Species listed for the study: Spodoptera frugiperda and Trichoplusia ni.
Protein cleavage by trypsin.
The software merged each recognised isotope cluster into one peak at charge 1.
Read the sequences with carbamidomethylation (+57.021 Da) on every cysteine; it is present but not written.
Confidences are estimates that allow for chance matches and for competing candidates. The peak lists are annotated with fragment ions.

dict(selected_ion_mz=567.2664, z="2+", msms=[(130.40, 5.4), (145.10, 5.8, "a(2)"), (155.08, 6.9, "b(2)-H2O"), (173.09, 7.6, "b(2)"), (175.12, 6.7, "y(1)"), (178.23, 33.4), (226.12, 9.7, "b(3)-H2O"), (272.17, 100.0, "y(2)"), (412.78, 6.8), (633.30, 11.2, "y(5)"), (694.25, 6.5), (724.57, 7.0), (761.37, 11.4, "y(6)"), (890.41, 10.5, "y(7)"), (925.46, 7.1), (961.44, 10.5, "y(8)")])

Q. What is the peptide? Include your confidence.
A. ATAEQVM(+15.99)DPR, probability 0.99

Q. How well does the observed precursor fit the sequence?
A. Compared with the calculated m/z (567.2664), the error amounts to 0.0 ppm.